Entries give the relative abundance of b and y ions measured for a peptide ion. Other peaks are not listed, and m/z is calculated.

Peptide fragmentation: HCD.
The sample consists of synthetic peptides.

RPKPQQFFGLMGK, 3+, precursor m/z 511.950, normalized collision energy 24
#1 147.113 : 31% [y1]
#2 204.134 : 69% [y2]
#3 254.161 : 47% [b2]
#4 304.187 : 7% [b5^2]
#5 326.678 : 5% [y6^2]
#6 335.175 : 32% [y3]
#7 368.217 : 18% [b6^2]
#8 382.256 : 20% [b3]
#9 400.212 : 4% [y7^2]
#10 441.751 : 40% [b7^2]
#11 448.259 : 4% [y4]
#12 464.241 : 6% [y8^2]
#13 505.280 : 45% [y5]
#14 515.285 : 26% [b8^2]
#15 543.796 : 23% [b9^2]
#16 576.797 : 26% [y10^2]
#17 600.338 : 100% [b10^2]
#18 607.367 : 13% [b5]
#19 640.845 : 12% [y11^2]
#20 652.349 : 67% [y6]
#21 665.858 : 42% [b11^2]
#22 689.371 : 20% [y12^2]
#23 694.369 : 26% [b12^2]
#24 735.426 : 5% [b6]
#25 799.417 : 54% [y7]
#26 882.494 : 4% [b7]
#27 927.476 : 21% [y8]
#28 1199.668 : 4% [b10]

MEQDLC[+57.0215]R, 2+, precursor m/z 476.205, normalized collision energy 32
#1 175.119 : 18% [y1]
#2 261.090 : 23% [b2]
#3 335.150 : 26% [y2]
#4 346.163 : 1% [y5^2]
#5 389.149 : 2% [b3]
#6 448.234 : 42% [y3]
#7 504.176 : 2% [b4]
#8 563.261 : 47% [y4]
#9 691.319 : 100% [y5]
#10 820.362 : 57% [y6]

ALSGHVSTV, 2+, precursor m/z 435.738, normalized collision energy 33
#1 110.071 : 46% [imm H]
#2 118.086 : 61% [y1]
#3 185.128 : 81% [b2]
#4 219.134 : 37% [y2]
#5 272.160 : 3% [b3]
#6 283.158 : 1% [b6^2]
#7 306.166 : 6% [y3]
#8 377.198 : 3% [b8^2]
#9 400.219 : 2% [y8^2]
#10 405.234 : 2% [y4]
#11 466.241 : 30% [b5]
#12 542.293 : 26% [y5]
#13 565.309 : 29% [b6]
#14 599.315 : 12% [y6]
#15 652.341 : 18% [b7]
#16 686.347 : 100% [y7]
#17 753.389 : 8% [b8]
#18 799.431 : 7% [y8]

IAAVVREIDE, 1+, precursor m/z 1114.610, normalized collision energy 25
#1 256.166 : 1% [b3]
#2 355.234 : 4% [b4]
#3 454.302 : 2% [b5]
#4 610.404 : 8% [b6]
#5 661.315 : 2% [y5]
#6 739.446 : 3% [b7]
#7 852.530 : 4% [b8]
#8 967.557 : 100% [b9]

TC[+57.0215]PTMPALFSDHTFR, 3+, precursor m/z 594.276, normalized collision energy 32
#1 175.119 : 19% [y1]
#2 262.086 : 68% [b2]
#3 280.651 : 5% [y4^2]
#4 322.187 : 5% [y2]
#5 381.680 : 4% [y6^2]
#6 423.235 : 5% [y3]
#7 455.214 : 12% [y7^2]
#8 511.756 : 13% [y8^2]
#9 547.275 : 8% [y9^2]
#10 560.294 : 40% [y4]
#11 595.801 : 100% [y10^2]
#12 661.322 : 35% [y11^2]
#13 675.321 : 8% [y5]
#14 711.845 : 6% [y12^2]
#15 760.372 : 28% [y13^2]
#16 762.353 : 38% [y6]
#17 909.421 : 44% [y7]
#18 1022.505 : 22% [y8]
#19 1093.542 : 14% [y9]
#20 1190.595 : 96% [y10]
#21 1321.636 : 11% [y11]

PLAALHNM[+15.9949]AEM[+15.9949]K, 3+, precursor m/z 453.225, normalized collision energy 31
#1 147.113 : 44% [y1]
#2 211.144 : 49% [b2]
#3 282.181 : 22% [b3]
#4 294.148 : 30% [y2]
#5 302.184 : 15% [b6^2]
#6 353.218 : 15% [b4]
#7 359.206 : 15% [b7^2]
#8 446.686 : 30% [y7^2]
#9 466.302 : 11% [b5]
#10 494.228 : 12% [y4]
#11 503.228 : 25% [y8^2]
#12 532.763 : 15% [b10^2]
#13 538.747 : 37% [y9^2]
#14 574.265 : 100% [y10^2]
#15 630.807 : 71% [y11^2]
#16 755.306 : 24% [y6]
#17 892.365 : 16% [y7]

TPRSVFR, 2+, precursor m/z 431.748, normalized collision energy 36
#1 175.119 : 100% [y1]
#2 199.108 : 4% [b2]
#3 322.187 : 12% [y2]
#4 332.698 : 9% [y5^2]
#5 381.224 : 41% [y6^2]
#6 421.256 : 14% [y3]
#7 442.241 : 6% [b4]
#8 508.288 : 85% [y4]
#9 541.309 : 16% [b5]
#10 688.378 : 9% [b6]

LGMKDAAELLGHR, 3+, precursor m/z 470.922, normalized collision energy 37
#1 156.593 : 5% [y2^2]
#2 171.113 : 5% [b2]
#3 175.119 : 44% [y1]
#4 185.103 : 4% [y3^2]
#5 241.645 : 8% [y4^2]
#6 298.187 : 2% [y5^2]
#7 302.153 : 1% [b3]
#8 308.660 : 1% [b6^2]
#9 312.178 : 9% [y2]
#10 344.178 : 1% [b7^2]
#11 369.199 : 100% [y3]
#12 408.700 : 1% [b8^2]
#13 430.248 : 2% [b4]
#14 482.283 : 79% [y4]
#15 545.275 : 7% [b5]
#16 555.307 : 4% [y10^2]
#17 595.367 : 31% [y5]
#18 616.312 : 10% [b6]
#19 649.338 : 1% [y12^2]
#20 687.349 : 15% [b7]
#21 724.410 : 12% [y6]
#22 795.447 : 8% [y7]
#23 816.392 : 22% [b8]
#24 866.484 : 9% [y8]
#25 929.476 : 4% [b9]
#26 981.511 : 13% [y9]
#27 1109.606 : 2% [y10]

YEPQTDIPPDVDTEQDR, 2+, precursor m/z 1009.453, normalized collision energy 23
#1 175.119 : 1% [y1]
#2 290.146 : 1% [y2]
#3 293.113 : 1% [b2]
#4 418.204 : 1% [y3]
#5 518.225 : 2% [b4]
#6 547.247 : 1% [y4]
#7 586.265 : 1% [y10^2]
#8 619.272 : 2% [b5]
#9 648.295 : 2% [y5]
#10 734.299 : 5% [b6]
#11 763.322 : 2% [y6]
#12 847.383 : 48% [b7]
#13 862.390 : 2% [y7]
#14 863.400 : 100% [y15^2]
#15 927.921 : 1% [y16^2]
#16 944.436 : 1% [b8]
#17 977.417 : 1% [y8]
#18 1074.470 : 2% [y9]
#19 1156.516 : 1% [b10]
#20 1171.523 : 71% [y10]
#21 1255.584 : 1% [b11]
#22 1284.607 : 5% [y11]
#23 1399.634 : 3% [y12]
#24 1500.681 : 3% [y13]

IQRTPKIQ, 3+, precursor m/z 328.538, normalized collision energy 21
#1 147.076 : 4% [y1]
#2 199.629 : 2% [b3^2]
#3 242.150 : 5% [b2]
#4 243.158 : 1% [y4^2]
#5 250.153 : 6% [b4^2]
#6 260.160 : 3% [y2]
#7 298.679 : 1% [b5^2]
#8 362.727 : 25% [b6^2]
#9 371.732 : 12% [y6^2]
#10 388.255 : 1% [y3]
#11 398.251 : 2% [b3]
#12 419.269 : 30% [b7^2]
#13 435.761 : 100% [y7^2]
#14 485.308 : 7% [y4]
#15 499.299 : 4% [b4]
#16 586.356 : 1% [y5]
#17 724.446 : 13% [b6]

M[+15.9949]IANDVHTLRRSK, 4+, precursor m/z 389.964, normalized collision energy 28
#1 147.113 : 2% [y1]
#2 261.127 : 6% [b2]
#3 299.851 : 28% [y7^3]
#4 330.219 : 2% [y5^2]
#5 332.164 : 3% [b3]
#6 332.874 : 71% [y8^3]
#7 371.216 : 2% [y9^3]
#8 380.743 : 33% [y6^2]
#9 389.869 : 2% [b10^3]
#10 409.230 : 7% [y10^3]
#11 432.909 : 29% [y11^3]
#12 446.207 : 1% [b4]
#13 449.272 : 100% [y7^2]
#14 470.604 : 1% [y12^3]
#15 498.807 : 24% [y8^2]
#16 556.320 : 37% [y9^2]
#17 561.234 : 5% [b5]
#18 613.342 : 39% [y10^2]
#19 648.860 : 18% [y11^2]

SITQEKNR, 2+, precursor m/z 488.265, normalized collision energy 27
#1 175.119 : 100% [y1]
#2 201.123 : 36% [b2]
#3 302.171 : 6% [b3]
#4 337.683 : 6% [y5^2]
#5 388.206 : 80% [y6^2]
#6 417.257 : 9% [y3]
#7 430.230 : 6% [b4]
#8 444.749 : 13% [y7^2]
#9 546.299 : 18% [y4]
#10 559.272 : 7% [b5]
#11 674.358 : 19% [y5]
#12 775.406 : 76% [y6]